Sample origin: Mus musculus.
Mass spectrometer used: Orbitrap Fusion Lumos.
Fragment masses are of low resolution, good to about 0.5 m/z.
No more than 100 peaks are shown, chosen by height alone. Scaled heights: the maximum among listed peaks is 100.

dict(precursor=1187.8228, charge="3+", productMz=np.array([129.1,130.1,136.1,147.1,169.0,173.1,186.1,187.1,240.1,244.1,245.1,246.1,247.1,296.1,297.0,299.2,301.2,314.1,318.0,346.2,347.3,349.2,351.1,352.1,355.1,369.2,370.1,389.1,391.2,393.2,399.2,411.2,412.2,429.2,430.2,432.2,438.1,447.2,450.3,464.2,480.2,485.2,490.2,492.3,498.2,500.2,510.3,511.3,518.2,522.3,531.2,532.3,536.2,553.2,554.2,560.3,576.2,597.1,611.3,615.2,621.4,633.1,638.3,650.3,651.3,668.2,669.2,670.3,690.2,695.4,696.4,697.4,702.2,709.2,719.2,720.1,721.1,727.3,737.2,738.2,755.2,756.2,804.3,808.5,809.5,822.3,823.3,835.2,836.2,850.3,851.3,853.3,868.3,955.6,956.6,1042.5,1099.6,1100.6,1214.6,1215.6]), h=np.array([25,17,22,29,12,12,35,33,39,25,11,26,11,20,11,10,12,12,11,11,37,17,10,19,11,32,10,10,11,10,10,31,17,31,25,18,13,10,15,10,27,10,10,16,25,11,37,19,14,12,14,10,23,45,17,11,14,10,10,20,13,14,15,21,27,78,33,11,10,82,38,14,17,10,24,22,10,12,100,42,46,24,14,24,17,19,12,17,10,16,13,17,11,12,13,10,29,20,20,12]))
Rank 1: [Ammonia-loss]-QQES[Phospho]DDSLVDYGEGGEGQFNEDGSFIGQYTVK (95%)
Monoisotopic mass: 3560.4417 Da; Protein: Neurofascin (Nfasc, Q810U3); Protein positions: 1184-1215; Taxon: Mus musculus; Order not shown by the fragments: Q1-Q2, D6-S7, L8-E21
What each peak is: y6+ (695.4), b6-H3PO4+ (668.2), b7-H3PO4+ (755.2), b5-H3PO4+ (553.2), b2+ (240.1), y6+ 13C (696.4), y3+ (347.3), y4+ (510.3), b6-H3PO4+ 13C (669.2), b3+ (369.2), y1+ (147.1), y10+ (1099.6), b5+ (651.3), y2+ (246.1), y1-H2O+ (129.1), y7+ (808.5), b7-H3PO4+ 13C (756.2), b4+ (536.2), imm. Y (136.1), y11+ (1214.6), y10+ 13C (1100.6), b3-NH3+ (352.1), b5-H3PO4+ 13C (554.2), b7-H2O+ (835.2), b7+ (853.3), y4-H2O+ (492.3), y5+ (638.3), b4-H2O+ (518.2), b5-H2O+ (633.1), y5-NH3+ (621.4), b4-H3PO4+ (438.1), y11+ 13C (1215.6), y8+ (955.6), b8-H3PO4+ (868.3), b7-H2O+ 13C (836.2), y9+ (1042.5), b3-H2O+ (351.1), b3+ 13C (370.1)